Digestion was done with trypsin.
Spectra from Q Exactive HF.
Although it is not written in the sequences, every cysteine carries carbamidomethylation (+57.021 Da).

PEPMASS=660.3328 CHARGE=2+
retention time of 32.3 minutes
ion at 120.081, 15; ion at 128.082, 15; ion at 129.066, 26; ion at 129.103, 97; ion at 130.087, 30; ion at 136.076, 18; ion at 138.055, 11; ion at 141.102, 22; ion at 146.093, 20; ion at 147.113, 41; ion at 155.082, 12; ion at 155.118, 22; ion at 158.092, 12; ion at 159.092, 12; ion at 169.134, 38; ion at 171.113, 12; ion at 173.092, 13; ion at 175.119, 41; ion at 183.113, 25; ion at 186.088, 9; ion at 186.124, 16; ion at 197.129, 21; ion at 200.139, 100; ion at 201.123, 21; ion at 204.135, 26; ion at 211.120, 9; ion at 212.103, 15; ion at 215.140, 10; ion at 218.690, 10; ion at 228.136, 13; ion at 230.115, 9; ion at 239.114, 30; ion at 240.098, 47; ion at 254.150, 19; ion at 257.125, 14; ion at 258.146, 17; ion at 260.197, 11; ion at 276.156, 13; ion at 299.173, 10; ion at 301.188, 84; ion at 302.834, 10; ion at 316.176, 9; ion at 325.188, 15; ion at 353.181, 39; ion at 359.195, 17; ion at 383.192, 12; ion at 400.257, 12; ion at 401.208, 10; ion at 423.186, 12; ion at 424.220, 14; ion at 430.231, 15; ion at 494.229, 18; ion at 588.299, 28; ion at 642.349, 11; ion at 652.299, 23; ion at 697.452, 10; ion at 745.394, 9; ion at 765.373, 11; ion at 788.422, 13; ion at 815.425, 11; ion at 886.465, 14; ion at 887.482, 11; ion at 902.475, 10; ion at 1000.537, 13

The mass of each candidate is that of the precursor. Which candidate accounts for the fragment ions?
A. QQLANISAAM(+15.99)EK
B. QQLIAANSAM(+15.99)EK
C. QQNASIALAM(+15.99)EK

Choice A, QQLANISAAM(+15.99)EK. Matches (b and y ions) = 8 for A, 5 for B and 5 for C.

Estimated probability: 99%
Annotation: 147.113 [y1] | 276.156 [y2] | 423.186 [y3] | 494.229 [y4] | 652.299 [y6] | 765.373 [y7] | 383.192 [y7(2+)] | 257.125 [b2] | 129.103 [y1-H2O] | 130.087 [y1-NH3] | 258.146 [y2-H2O] | 359.195 [y3-CH4SO] | 430.231 [y4-CH4SO] | 588.299 [y6-CH4SO] | 815.425 [y8-CH4SO] | 886.465 [y9-CH4SO] | 239.114 [b2-H2O] | 240.098 [b2-NH3] | 353.181 [b3-NH3] | 424.220 [b4-NH3] | 212.103 [int. SAA-H2O] | 230.115 [int. SAA] | 299.173 [int. LAN]